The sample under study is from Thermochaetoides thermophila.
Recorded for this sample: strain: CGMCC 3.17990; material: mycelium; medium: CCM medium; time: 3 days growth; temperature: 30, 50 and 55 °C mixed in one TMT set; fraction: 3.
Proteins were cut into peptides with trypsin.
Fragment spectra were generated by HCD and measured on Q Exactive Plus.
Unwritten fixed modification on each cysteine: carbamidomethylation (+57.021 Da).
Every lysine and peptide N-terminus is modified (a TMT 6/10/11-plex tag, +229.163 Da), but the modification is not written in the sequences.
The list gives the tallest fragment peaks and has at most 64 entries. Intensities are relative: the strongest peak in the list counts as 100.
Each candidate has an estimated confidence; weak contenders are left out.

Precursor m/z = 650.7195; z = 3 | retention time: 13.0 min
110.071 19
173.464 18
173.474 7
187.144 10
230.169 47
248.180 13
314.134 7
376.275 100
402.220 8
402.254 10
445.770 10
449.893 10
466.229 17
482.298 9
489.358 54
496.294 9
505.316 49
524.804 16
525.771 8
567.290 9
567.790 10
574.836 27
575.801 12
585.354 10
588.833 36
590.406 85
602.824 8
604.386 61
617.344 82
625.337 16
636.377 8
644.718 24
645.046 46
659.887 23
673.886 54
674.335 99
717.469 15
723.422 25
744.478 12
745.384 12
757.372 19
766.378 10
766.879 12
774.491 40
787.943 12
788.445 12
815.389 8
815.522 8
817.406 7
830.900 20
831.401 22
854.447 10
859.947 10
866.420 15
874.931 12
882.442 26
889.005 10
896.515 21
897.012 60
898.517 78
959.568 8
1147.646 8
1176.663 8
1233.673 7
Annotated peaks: 376.275: y1; 505.316: y2; 604.386: y3; 717.469: y4; 774.491: y5; 959.568: y7; 1147.646: y9; 402.254: b3++; 445.770: b4++; 496.294: b5++; 524.804: b6++; 1176.663: b7; 588.833: b7++; 1233.673: b8; 617.344: b8++; 673.886: b9++; 723.422: b10++; 787.943: b11++; 644.718: prec-H2O+++; 645.046: prec-NH3+++; 230.169: whole tag; 788.445: b11++ isotope
Best match: KSESTGQGLVEK
P(correct): 0.99
Lower-ranked matches: -
Molecular formula: C76[13C]12H151N18[15N]3O27
Calculated mass: 1949.1402 Da
Share of listed intensity explained: 44%
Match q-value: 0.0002
Protein match: Uncharacterized protein (CTHT_0053670, G0SBI2)
Residues: 145-156
Observed mass: 1949.137 Da
Residues whose order the peaks leave open: K1-E3